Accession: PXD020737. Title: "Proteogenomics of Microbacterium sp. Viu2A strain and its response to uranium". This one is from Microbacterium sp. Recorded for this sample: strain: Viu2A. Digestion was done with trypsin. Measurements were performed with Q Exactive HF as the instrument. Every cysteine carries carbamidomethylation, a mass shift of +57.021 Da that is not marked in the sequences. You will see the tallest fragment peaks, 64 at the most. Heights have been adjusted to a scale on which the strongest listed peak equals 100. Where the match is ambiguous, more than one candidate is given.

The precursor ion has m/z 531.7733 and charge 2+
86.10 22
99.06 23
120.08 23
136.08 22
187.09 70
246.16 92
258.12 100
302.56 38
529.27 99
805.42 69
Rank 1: AWYIPADAR (very likely)
PTMs: none | Chemical formula: C50H71N13O13 | Calculated monoisotopic mass: 1061.5294 Da | Precursor error: +2.5 ppm | Backbone bonds with an ion: 3 of 8 | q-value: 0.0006 | Measured neutral mass: 1061.532 Da | Residues the ladder does not order: A1-W2, Y3-I4, P5-D7, A8-R9
Assignments:
- 86.10: immonium L/I
- 136.08: immonium Y
- 246.16: y2
- 258.12: b2
- 529.27: y5
- 805.42: y7